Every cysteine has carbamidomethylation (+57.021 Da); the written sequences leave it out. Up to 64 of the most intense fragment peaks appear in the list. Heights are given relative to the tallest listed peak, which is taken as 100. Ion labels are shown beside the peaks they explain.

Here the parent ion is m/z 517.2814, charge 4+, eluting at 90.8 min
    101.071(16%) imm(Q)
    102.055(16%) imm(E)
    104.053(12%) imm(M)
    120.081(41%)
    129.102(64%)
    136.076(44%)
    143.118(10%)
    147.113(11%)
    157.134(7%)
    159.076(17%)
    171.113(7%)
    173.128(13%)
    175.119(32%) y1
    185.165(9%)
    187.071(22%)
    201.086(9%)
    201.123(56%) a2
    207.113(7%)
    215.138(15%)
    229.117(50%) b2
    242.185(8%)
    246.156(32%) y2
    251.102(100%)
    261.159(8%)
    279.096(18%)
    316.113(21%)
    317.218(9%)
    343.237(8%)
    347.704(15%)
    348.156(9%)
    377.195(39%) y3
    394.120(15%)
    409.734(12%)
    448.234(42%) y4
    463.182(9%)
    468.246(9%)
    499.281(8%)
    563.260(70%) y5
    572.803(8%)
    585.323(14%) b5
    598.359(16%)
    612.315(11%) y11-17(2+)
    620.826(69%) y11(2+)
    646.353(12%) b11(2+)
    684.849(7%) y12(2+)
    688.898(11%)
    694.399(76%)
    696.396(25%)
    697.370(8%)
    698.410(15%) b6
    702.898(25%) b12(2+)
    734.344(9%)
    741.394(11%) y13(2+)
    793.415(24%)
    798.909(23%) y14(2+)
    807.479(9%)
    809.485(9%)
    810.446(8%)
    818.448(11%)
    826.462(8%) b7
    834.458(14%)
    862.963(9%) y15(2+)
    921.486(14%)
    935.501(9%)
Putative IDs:
#1 VEIKDIQPPRDLVDAMAR (high, 99%)
Mass error: -1.2 ppm
Bond coverage: 13 of 17
Order taken from the database: V1-E2, P8-D11

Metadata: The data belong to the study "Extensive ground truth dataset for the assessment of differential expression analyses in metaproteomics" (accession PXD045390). A ground-truth metaproteomics dataset built to benchmark statistical methods for differential protein abundance. Six microbes were grown in biological quadruplicate under one or two conditions (temperature, light, medium, or closely related strains) and their peptides were mixed at defined ratios into three background matrices (mouse feces, sterile corn root, gnotobiotic mouse feces), giving 13 mixes of different complexity in quadruplicate; pure cultures were also measured. The protease used was trypsin. How were the spectra acquired? On Orbitrap Exploris 480, using HCD.